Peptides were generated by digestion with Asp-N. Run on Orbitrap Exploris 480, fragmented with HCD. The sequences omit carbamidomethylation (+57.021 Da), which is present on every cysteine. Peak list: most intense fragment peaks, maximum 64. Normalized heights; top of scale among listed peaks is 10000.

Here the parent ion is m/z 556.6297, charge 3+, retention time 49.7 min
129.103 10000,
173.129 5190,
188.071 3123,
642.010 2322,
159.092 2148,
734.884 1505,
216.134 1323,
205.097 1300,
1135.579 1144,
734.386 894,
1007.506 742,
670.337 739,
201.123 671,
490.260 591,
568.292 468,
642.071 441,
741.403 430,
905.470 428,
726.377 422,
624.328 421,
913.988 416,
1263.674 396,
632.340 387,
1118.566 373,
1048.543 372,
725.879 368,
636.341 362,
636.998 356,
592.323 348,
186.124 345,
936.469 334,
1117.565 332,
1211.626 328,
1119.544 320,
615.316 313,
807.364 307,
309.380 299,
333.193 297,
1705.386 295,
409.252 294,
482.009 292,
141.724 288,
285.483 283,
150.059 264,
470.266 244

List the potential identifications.
  TVKQYTREEISKW (confident, 99%)

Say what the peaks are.
y1	205.097
y2	333.193
y8	1048.543
y10++	670.337
y11++	734.386
b2	201.123
b9	1135.579
b9++	568.292
y11-NH3++	725.879
b9-H2O	1117.565
a2	173.129
imm(W)	159.092
y11-NH3++ M+1	726.377
y11++ M+1	734.884
b9-H2O M+1	1118.566